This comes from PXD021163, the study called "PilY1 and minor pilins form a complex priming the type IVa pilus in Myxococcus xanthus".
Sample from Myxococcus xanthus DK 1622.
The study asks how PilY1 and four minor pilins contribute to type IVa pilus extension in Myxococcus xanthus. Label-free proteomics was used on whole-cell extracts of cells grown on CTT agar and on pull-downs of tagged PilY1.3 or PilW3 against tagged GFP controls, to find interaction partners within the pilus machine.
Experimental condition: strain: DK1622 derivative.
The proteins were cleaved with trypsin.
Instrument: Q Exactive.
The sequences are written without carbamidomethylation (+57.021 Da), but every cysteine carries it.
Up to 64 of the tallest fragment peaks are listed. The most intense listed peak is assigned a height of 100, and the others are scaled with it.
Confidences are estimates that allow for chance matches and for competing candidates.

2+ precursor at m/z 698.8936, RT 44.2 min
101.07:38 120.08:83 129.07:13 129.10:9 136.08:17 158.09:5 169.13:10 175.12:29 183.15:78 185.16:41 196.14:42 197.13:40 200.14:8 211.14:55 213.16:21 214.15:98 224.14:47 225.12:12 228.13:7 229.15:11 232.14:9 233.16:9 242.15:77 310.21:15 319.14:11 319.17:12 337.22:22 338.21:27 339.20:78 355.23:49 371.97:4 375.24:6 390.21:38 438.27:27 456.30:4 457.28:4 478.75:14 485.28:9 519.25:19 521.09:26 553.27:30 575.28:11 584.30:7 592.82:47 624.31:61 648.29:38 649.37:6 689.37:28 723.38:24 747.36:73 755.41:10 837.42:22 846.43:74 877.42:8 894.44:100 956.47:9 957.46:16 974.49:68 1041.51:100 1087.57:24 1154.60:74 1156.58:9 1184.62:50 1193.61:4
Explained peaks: 101.07 = Q immonium, 158.09 = y1-NH3, 175.12 = y1, 185.16 = a2, 213.16 = b2, 310.21 = b3, 339.20 = int. PLQ, 390.21 = y3, 438.27 = int. PLQV, 478.75 = y8-H2O++, 519.25 = y4, 584.30 = y10-NH3++, 592.82 = y10++, 648.29 = y5, 747.36 = y6, 846.43 = y7, 956.47 = y8-H2O, 957.46 = y8-NH3, 974.49 = y8, 1087.57 = y9, 1184.62 = y10
Best match: VLPLQVVEESQR, 0.99
Elemental formula: C61H105N17O20
Calculated monoisotopic mass: 1395.7722 Da
Intensity explained: 36%
Backbone bonds with an ion: 9 of 11
From protein: Uncharacterized protein (MXAN_0804, Q1DE56)
Taxon: Myxococcus xanthus
Precursor neutral mass: 1395.773 Da
Order not fixed by the main ion series: V1-L2, S10-Q11
Probably mixed in: QLLFGNVAYASGR [z=2] - 232.14 = y2, 242.15 = b2, 319.17 = y3, 355.23 = b3, 553.27 = y5, 624.31 = y6, 723.38 = y7, 837.42 = y8, 894.44 = y9, 1041.51 = y10, 1154.60 = y11